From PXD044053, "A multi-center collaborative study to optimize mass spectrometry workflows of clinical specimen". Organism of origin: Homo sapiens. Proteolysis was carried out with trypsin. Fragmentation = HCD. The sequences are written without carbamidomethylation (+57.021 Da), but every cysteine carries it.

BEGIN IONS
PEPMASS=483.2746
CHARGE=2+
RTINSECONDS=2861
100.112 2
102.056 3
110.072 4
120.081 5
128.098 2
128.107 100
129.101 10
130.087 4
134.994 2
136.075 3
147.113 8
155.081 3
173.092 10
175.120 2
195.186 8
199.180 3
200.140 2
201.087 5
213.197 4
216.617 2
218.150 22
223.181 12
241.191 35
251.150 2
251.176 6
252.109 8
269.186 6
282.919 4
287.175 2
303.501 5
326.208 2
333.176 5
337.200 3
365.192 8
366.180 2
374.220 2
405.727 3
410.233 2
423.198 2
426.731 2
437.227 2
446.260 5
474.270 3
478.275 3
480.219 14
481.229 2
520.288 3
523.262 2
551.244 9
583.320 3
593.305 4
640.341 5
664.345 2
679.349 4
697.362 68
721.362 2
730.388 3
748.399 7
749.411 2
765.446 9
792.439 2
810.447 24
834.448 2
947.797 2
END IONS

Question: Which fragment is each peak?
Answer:
y1+ +K: 147.113
y2+ +A: 218.150
y3+ +D: 333.176
y4+ +L: 446.260
y5+ +H: 583.320
y6+ +G: 640.341
y7+ +G: 697.362
y8+ +L: 810.447
y8++: 405.727
b2+ +(+42.01)-IL: 269.186
b3+ +G: 326.208
b5+ +GH: 520.288
b7+ +LD: 748.399
y1-H2O+: 129.101
y1-NH3+: 130.087
y2-H2O+: 200.140
y7-H2O+: 679.349
y8-H2O+: 792.439
b2-H2O+: 251.176
b7-H2O+: 730.388
a1+: 128.107
a2+: 241.191
precursor-H2O++: 474.270
internal-HL: 251.150
internal-GGH: 252.109
internal-LGGH: 365.192
internal-HLD: 366.180
internal-GHLD: 423.198
immonium H: 110.072

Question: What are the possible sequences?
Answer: (+42.01)-ILGGHLDAK (prob. 0.85)

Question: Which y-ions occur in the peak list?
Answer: y1, y2, y3, y4, y5, y6, y7 and y8.

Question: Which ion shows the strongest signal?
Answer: The peak at m/z 128.107 comes from a1+, that is, the first residue (I), charge 1+, minus CO.